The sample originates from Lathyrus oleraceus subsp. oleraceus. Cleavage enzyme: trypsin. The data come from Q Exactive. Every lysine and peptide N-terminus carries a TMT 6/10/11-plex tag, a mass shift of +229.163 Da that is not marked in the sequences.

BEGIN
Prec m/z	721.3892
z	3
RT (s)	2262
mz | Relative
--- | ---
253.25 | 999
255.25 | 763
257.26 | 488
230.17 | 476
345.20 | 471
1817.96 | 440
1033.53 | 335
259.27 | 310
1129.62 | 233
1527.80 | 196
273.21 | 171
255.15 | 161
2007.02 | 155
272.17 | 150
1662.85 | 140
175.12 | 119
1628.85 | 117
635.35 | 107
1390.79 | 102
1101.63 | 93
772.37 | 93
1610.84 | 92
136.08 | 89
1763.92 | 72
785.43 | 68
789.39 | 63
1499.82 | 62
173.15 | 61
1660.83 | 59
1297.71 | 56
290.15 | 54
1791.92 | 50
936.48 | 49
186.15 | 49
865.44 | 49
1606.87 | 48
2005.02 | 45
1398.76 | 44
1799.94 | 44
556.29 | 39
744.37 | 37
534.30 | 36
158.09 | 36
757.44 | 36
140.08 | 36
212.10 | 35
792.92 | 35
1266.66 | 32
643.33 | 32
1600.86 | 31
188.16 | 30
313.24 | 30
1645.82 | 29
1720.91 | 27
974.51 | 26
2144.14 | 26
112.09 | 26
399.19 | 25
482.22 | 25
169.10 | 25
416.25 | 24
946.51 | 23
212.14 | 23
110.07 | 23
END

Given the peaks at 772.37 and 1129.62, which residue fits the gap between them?
Measured gap 357.25 versus residue mass 357.26: a match to lysine (K) with a TMT 6/10/11-plex tag.

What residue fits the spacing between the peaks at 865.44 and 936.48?
The spacing comes out at 71.04. That corresponds to alanine (A), residue mass 71.04.

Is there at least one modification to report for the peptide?
No modification to report.

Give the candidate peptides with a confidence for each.
DPNSEKPATETYVPR
Confidence: firm, 99%
Could also be: -

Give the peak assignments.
[(175.12, "y1 +R"), (272.17, "y2 +P"), (534.30, "y4 +YV"), (635.35, "y5 +T"), (865.44, "y7 +TE"), (936.48, "y8 +A"), (1033.53, "y9 +P"), (1390.79, "y10 +K"), (1606.87, "y12 +SE"), (1720.91, "y13 +N"), (1817.96, "y14 +P"), (345.20, "b1 +D"), (556.29, "b3 +PN"), (643.33, "b4 +S"), (772.37, "b5 +E"), (1129.62, "b6 +K"), (1297.71, "b8 +PA"), (1398.76, "b9 +T"), (1527.80, "b10 +E"), (1628.85, "b11 +T"), (1791.92, "b12 +Y"), (158.09, "y1-NH3"), (255.15, "y2-NH3"), (1799.94, "y14-H2O"), (1610.84, "b11-H2O"), (744.37, "a5"), (1101.63, "a6"), (1499.82, "a10"), (1600.86, "a11"), (1763.92, "a12"), (169.10, "internal PA"), (212.10, "internal PN"), (399.19, "internal PATE"), (785.43, "internal PNSEK"), (112.09, "immonium R-NH3"), (136.08, "immonium Y"), (230.17, "intact tag")]